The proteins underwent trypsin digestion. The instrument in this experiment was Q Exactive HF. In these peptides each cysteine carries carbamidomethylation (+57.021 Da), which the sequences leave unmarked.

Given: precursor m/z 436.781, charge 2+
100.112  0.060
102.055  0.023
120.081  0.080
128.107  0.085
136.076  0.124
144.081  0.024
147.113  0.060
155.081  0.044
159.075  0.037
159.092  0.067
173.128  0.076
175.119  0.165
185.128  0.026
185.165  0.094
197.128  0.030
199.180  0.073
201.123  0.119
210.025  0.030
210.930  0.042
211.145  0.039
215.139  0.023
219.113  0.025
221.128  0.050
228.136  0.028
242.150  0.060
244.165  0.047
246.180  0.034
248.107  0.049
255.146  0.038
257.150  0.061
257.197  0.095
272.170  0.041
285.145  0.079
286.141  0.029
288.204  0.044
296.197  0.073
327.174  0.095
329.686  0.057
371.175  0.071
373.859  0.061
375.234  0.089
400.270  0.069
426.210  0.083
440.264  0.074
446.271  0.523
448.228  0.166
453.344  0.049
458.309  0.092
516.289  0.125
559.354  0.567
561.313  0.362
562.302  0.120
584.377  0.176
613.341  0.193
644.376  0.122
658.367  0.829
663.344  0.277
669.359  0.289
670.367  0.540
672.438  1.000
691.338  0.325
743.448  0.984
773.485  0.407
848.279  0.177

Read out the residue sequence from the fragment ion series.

The neutral mass of the precursor (m/z 436.781, 2+) is 871.547 Da.

y ladder as read from the C-terminus, with water plus a proton (19.018) as the base:
y1 175.119: +156.101 = R
y3 375.234: +200.115 = a gap (could be L/I + S, or T + V, in either order)
y4 446.271: +71.037 = A
y5 559.354: +113.083 = L/I
y6 672.438: +113.084 = L/I
y7 773.485: +101.047 = T
Step from the last y ion to MH+: 99.07 = V

These steps get as far as VTLLA{200.115}R, leaving the gaps open. Each L may be isoleucine.

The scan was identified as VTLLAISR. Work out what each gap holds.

IS accounts for the 200.115 gap (calc. 200.116).
The whole peptide comes to 871.549 Da, against 871.547 measured.

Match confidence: almost certain, 99%
Fragment assignments: 175.119 y1+ +R, 375.234 y3+ +IS, 446.271 y4+ +A, 559.354 y5+ +L, 672.438 y6+ +L, 773.485 y7+ +T, 201.123 b2+ +VT, 296.197 b3-H2O+, 173.128 a2+